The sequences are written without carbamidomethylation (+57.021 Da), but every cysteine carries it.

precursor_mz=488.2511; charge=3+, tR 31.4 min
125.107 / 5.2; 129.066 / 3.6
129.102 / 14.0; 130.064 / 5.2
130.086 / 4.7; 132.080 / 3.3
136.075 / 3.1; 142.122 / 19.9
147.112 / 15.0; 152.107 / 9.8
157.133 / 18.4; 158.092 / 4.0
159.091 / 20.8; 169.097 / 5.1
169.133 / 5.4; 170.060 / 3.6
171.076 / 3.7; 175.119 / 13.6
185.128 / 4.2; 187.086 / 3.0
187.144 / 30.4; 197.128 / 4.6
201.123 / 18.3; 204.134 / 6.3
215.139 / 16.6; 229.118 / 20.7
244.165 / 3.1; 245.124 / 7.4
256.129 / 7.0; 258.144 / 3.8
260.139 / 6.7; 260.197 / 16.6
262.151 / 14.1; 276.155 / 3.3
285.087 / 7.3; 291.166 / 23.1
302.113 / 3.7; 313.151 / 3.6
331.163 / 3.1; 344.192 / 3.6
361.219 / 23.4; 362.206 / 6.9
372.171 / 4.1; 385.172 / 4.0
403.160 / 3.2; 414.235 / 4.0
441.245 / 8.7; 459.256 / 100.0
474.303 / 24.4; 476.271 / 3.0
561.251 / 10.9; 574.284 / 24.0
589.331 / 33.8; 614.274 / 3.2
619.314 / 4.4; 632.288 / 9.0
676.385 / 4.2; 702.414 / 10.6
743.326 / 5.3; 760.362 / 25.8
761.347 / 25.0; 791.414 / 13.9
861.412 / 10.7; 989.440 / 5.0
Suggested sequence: KTDTDAELDLVSR [99%]
Chemical formula: C60H103N17O25 | Calculated monoisotopic mass: 1461.7311 Da | Precursor error: +0.3 ppm | Share of listed intensity explained: 23% | Backbone bonds with an ion: 8 of 12 | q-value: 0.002 | Source protein: C-1-tetrahydrofolate synthase, cytoplasmic (Mthfd1, Q922D8) | Residues: 760-772 | Organism: Mus musculus | Termini: one end was not made by the enzyme | Order not fixed by the main ion series: K1-D5
Fragment annotation: 589.331 y5, 474.303 y4, 361.219 y3, 262.151 y2, 175.119 y1, 561.251 b5, 702.414 y6, 632.288 b6, 245.124 y2-NH3, 743.326 b7-H2O, 989.440 b9, 158.092 y1-NH3, 344.192 y3-NH3, 614.274 b6-H2O

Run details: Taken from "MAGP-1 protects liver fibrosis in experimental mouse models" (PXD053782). The origin of the sample is Mus musculus. Sample details: material: liver extracellular matrix scaffold; genotype: wild type (Mfap2+/+ littermate); treatment: carbon tetrachloride (CCl4) injection; time: 8 weeks of CCl4; extract: decellularized insoluble matrix, in-solution digest. Proteins were proteolysed with trypsin. Instrument = LTQ Orbitrap Elite; fragmentation = HCD.